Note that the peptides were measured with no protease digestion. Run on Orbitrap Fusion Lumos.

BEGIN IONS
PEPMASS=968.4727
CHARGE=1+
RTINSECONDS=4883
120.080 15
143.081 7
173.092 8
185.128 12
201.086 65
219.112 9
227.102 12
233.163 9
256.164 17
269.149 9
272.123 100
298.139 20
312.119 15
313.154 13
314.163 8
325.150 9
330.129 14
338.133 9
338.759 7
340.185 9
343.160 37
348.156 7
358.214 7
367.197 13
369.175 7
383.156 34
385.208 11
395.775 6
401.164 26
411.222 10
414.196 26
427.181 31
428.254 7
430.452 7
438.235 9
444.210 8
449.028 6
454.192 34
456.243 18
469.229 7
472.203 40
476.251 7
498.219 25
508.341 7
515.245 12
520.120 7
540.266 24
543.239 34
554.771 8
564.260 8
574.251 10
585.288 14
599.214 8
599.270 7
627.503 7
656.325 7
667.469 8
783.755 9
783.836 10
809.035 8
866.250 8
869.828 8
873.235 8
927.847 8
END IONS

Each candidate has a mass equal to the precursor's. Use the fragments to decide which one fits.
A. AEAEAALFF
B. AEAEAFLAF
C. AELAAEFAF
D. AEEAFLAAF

It's A: AEAEAALFF. How many b and y ions match? 7 for A, 4 for B, 4 for C and 3 for D.

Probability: 99%
Ions assigned: 313.154 y2 | 201.086 b2 | 272.123 b3 | 401.164 b4 | 472.203 b5 | 543.239 b6 | 656.325 b7 | 383.156 b4-H2O | 454.192 b5-H2O | 173.092 a2 | 444.210 a5 | 515.245 a6 | 256.164 internal-AAL | 312.119 internal-EAE-H2O | 330.129 internal-EAE | 343.160 internal-AEAA | 385.208 internal-EAAL | 120.080 imm F